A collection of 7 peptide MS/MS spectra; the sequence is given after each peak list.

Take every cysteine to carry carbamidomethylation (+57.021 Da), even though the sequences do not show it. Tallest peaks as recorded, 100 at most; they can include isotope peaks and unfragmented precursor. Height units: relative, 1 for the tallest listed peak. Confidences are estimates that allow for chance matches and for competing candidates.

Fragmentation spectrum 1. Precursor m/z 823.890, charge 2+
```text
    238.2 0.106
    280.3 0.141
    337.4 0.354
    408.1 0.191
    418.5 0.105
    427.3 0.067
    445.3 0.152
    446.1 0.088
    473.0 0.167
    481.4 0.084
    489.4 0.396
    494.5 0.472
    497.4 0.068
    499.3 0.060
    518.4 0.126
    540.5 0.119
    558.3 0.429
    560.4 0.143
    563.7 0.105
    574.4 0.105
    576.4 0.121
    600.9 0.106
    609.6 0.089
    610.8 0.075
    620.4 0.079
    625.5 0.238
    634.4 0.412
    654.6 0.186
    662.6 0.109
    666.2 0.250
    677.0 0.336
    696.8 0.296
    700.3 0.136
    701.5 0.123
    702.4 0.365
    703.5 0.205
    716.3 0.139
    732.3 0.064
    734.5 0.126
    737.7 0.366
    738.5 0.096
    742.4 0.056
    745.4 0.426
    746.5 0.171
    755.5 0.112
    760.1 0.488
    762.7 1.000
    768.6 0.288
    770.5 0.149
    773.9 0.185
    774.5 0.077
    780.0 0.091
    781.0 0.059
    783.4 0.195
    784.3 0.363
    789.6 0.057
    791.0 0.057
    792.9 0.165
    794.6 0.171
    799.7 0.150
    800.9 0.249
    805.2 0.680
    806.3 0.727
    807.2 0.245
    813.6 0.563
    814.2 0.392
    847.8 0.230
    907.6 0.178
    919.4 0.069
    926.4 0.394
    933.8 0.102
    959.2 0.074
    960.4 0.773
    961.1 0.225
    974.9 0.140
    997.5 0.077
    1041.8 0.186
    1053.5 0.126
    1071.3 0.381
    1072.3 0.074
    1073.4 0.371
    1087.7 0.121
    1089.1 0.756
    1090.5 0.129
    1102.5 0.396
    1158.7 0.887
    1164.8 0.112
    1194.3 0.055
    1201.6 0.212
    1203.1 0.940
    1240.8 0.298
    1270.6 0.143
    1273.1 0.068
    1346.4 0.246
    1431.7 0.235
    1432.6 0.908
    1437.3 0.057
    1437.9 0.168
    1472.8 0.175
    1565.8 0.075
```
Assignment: SKGGDIESQANAAQDR (confident, 99%)
Formula: C64H107N23O28
From protein: Transaldolase (M408DRAFT_67204, A0A0C2XL39)
Protein positions: 62-77
Fragment assignments:
1158.7 b12
960.4 y9
558.3 b6
745.4 y7
489.4 y4
1431.7 y14
1472.8 b15
746.5 y7 13C
445.3 b5
560.4 y5
716.3 y14²⁺
774.5 b8
427.3 b5-H2O

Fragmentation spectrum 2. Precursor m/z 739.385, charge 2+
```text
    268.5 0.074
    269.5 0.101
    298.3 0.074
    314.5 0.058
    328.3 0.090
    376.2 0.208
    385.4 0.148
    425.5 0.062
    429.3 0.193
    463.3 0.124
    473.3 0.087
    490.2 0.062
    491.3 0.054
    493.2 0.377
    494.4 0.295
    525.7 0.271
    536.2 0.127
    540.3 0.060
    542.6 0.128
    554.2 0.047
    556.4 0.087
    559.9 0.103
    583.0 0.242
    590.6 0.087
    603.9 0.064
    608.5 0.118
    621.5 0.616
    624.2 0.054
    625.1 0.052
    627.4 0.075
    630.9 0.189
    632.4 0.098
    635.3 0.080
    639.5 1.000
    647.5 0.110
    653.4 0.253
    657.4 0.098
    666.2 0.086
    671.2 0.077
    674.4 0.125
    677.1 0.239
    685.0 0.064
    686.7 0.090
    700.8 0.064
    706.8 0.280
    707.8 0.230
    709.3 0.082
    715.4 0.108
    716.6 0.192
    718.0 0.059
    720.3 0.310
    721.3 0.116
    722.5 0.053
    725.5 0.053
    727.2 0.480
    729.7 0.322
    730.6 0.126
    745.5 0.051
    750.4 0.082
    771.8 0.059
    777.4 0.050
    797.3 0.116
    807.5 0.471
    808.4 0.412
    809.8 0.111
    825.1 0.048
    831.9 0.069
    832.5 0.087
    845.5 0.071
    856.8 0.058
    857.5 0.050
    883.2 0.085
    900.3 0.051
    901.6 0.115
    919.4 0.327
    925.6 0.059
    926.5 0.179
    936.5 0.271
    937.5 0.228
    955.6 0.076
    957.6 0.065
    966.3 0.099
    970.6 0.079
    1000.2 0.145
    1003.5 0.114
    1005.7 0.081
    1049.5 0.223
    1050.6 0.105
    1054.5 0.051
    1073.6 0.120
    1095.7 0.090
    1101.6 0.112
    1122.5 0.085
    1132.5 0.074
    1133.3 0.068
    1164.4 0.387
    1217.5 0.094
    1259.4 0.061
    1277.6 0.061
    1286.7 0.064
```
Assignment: SLIDIEADKSCVK (confident, 99%)
Formula: C62H108N16O23S
From protein: Glyoxal oxidase (M408DRAFT_77965, A0A0C3AT25)
Protein positions: 324-336
Fragment assignments:
639.5 y11²⁺
621.5 y5
807.5 y7
1164.4 y10
493.2 y4
919.4 y8-NH3
936.5 y8
653.4 b6-H2O
583.0 y10²⁺
1049.5 y9
429.3 b4
542.6 b5
1050.6 y9 13C
957.6 a9
1277.6 y11
1054.5 b10-H2O
857.5 b8

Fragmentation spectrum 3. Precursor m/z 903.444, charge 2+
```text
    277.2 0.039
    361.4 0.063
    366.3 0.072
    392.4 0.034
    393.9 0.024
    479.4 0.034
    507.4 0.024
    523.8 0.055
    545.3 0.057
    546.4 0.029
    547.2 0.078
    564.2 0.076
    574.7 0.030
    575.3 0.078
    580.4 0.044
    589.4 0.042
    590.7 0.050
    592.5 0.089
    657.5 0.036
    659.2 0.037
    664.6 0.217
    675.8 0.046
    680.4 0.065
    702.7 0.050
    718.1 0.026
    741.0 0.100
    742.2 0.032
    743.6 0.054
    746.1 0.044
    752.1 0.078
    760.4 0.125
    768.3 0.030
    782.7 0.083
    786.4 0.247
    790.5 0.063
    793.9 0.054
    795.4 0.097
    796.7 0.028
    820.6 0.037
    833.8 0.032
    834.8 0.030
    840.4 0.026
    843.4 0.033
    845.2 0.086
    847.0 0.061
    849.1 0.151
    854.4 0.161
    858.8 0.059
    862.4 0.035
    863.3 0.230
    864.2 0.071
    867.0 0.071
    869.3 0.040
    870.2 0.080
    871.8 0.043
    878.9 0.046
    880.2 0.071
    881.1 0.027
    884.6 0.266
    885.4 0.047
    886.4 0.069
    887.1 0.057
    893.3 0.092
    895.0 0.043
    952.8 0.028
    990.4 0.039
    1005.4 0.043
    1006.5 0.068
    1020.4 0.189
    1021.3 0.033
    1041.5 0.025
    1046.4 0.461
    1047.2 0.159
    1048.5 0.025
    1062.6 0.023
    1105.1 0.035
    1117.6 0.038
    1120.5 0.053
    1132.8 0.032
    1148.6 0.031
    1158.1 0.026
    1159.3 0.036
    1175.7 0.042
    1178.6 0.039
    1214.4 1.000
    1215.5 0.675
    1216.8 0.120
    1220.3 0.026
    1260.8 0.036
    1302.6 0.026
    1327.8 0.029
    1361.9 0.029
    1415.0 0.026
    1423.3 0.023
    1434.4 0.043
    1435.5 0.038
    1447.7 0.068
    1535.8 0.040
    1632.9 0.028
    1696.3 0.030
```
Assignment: LSDYLPAPYPNEEAAR (confident, 99%)
Formula: C81H120N20O27
From protein: quinol--cytochrome-c reductase (M408DRAFT_149096, A0A0C3BM65)
Protein positions: 172-187
Fragment assignments:
1214.4 y11
1215.5 y11 13C
1046.4 y9
786.4 y7
664.6 y12²⁺
1020.4 b9
1047.2 y9 13C
760.4 b7
592.5 b5
575.3 y5
564.2 a5
479.4 b4
1021.3 b9 13C
768.3 y7-H2O
1327.8 y12

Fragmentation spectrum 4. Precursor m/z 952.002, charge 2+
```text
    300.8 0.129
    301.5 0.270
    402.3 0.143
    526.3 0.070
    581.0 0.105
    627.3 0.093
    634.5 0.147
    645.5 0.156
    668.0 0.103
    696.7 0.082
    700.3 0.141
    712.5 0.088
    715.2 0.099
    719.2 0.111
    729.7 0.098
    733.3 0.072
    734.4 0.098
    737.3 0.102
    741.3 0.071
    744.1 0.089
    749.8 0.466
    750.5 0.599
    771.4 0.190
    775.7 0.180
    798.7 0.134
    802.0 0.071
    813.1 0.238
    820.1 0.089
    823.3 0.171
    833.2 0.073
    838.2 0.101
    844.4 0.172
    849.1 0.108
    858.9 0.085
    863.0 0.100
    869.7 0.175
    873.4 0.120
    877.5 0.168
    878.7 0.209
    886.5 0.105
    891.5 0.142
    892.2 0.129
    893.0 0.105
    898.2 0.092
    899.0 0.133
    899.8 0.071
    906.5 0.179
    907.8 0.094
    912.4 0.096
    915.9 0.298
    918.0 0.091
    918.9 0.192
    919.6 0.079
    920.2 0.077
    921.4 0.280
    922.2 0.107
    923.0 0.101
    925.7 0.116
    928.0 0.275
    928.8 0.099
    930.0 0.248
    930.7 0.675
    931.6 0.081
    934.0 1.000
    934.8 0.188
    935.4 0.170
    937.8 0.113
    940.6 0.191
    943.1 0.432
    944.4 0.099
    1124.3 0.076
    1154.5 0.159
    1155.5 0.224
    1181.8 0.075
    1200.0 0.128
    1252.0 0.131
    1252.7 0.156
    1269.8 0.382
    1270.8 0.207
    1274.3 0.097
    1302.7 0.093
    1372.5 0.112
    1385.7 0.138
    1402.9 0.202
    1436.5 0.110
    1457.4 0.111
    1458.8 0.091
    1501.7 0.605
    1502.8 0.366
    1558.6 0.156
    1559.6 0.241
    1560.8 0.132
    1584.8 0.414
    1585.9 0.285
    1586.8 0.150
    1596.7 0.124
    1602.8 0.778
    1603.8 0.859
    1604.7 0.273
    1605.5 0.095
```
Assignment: TSTDTQPARPVFTVTPGK (fairly confident, 90%)
Formula: C83H135N23O28
From protein: Laccase (M408DRAFT_327727, A0A0C3ASH0)
Protein positions: 210-227
Fragment assignments:
1603.8 b15 13C
1602.8 b15
1501.7 b14
749.8 y7
943.1 prec-H2O²⁺
1584.8 b15-H2O
1269.8 y12
1502.8 b14 13C
1585.9 b15-H2O 13C
301.5 y3
1270.8 y12 13C
1402.9 b13
940.6 b9-H2O
634.5 b6
402.3 y4
741.3 y14-H2O²⁺
802.0 b15²⁺

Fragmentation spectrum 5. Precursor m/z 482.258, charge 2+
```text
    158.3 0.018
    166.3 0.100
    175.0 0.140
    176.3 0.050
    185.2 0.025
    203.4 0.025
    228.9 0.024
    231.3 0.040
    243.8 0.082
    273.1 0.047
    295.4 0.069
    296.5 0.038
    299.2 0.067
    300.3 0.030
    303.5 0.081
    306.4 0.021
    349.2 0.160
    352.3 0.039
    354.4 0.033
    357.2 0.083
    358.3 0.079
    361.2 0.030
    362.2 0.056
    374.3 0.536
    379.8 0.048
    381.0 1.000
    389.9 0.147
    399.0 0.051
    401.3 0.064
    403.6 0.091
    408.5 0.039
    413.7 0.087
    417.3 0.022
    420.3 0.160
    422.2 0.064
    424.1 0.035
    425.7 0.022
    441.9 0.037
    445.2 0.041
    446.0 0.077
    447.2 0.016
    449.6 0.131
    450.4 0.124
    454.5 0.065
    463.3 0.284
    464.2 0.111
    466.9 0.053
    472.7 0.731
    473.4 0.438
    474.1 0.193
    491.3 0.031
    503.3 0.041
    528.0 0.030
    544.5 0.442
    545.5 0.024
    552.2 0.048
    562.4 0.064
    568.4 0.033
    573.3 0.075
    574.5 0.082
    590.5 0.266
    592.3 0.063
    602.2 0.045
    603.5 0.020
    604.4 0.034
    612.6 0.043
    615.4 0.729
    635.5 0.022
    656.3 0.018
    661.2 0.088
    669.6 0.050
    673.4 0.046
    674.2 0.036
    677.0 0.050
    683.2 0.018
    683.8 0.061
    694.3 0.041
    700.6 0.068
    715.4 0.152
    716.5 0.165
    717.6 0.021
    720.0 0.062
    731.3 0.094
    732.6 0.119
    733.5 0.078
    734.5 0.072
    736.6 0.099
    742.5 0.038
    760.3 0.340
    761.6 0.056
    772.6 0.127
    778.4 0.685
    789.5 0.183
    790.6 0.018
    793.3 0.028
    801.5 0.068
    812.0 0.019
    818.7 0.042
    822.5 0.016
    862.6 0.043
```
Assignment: NAYAAVAQR (confident, 99%)
Formula: C41H66N14O13
From protein: transketolase (M408DRAFT_329982, A0A0C3ASL1)
Protein positions: 255-263
Fragment assignments:
615.4 y6
778.4 y7
374.3 y3
544.5 y5
463.3 a5
590.5 b6
789.5 b8
420.3 b4
349.2 b3
389.9 y7²⁺
357.2 y3-NH3
573.3 b6-NH3
491.3 b5
545.5 y5 13C
790.6 b8 13C

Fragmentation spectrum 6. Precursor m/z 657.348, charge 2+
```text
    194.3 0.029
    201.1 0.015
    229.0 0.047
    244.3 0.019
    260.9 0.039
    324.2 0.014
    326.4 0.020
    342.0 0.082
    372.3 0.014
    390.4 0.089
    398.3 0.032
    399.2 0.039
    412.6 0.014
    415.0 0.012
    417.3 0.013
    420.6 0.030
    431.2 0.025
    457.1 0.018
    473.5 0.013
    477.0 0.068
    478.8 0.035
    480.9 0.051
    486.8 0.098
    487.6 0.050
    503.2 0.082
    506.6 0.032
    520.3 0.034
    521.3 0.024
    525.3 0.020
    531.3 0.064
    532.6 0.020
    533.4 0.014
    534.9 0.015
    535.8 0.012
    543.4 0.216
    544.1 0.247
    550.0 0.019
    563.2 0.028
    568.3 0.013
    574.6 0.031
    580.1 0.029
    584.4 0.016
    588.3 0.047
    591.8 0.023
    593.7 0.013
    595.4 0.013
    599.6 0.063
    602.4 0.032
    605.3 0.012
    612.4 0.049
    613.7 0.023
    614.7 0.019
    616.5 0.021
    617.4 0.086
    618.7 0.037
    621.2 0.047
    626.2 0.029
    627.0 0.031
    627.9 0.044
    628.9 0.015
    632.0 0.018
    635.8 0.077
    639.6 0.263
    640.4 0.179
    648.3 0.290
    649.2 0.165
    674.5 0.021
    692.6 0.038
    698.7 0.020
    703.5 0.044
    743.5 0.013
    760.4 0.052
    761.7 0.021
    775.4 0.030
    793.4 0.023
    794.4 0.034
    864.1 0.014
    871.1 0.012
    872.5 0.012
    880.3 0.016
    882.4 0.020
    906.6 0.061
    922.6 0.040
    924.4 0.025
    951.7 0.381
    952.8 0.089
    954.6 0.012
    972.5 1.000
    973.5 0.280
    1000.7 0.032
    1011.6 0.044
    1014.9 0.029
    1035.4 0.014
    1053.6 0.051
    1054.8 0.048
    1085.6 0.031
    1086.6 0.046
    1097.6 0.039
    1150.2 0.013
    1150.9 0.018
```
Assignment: IDLPDGSILENK (confident, 99%)
Formula: C57H96N14O21
From protein: UTP--glucose-1-phosphate uridylyltransferase (M408DRAFT_9163, A0A0C3ASZ1)
Protein positions: 384-395
Fragment assignments:
972.5 y9
648.3 prec-H2O²⁺
973.5 y9 13C
543.4 y10²⁺
486.8 y9²⁺
390.4 y3
342.0 b3
503.2 y4
906.6 b9-H2O
760.4 y7
1053.6 b10
229.0 b2
703.5 y6
1085.6 y10
924.4 b9
793.4 b8-H2O
616.5 y5

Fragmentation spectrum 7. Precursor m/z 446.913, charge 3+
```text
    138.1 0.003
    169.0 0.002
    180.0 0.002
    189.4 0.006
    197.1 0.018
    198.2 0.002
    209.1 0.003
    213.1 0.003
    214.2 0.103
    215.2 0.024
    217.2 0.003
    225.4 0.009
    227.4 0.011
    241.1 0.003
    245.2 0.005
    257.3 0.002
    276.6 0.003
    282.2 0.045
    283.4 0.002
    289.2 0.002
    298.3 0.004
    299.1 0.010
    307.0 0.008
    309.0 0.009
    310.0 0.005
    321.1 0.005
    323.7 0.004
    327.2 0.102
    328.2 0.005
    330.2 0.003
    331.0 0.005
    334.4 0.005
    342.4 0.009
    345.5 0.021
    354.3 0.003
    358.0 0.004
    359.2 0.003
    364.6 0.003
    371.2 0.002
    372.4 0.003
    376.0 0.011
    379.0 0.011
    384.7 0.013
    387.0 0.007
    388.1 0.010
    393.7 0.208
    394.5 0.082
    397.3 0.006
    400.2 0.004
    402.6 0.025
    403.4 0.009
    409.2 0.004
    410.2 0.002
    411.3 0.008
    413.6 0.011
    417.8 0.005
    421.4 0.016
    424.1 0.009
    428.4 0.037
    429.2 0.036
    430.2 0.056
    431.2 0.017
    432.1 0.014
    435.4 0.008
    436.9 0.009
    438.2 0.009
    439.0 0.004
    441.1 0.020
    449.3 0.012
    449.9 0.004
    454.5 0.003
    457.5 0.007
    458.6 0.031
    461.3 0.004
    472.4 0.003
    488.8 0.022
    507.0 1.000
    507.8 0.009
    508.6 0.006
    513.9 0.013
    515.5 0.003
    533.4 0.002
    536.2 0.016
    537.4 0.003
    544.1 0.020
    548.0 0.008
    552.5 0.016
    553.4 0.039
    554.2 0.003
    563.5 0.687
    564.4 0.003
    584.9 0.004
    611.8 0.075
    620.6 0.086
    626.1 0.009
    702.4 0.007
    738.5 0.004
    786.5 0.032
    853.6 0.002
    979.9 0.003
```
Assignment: VNLPEPHYLTR (confident, 99%)
Formula: C61H95N17O17
From protein: Tyrosinase copper-binding domain-containing protein (M408DRAFT_291746, A0A0C3ASP0)
Protein positions: 223-233
Fragment assignments:
507.0 y8²⁺
563.5 y9²⁺
393.7 y6²⁺
214.2 b2
327.2 b3
620.6 y10²⁺
553.4 b5
786.5 y6
458.6 y7²⁺
345.5 y5²⁺

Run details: The sample was prepared from Serendipita vermifera MAFF 305830. Digestion was done with trypsin. Fragments were measured at unit resolution, so match them within 0.5 m/z.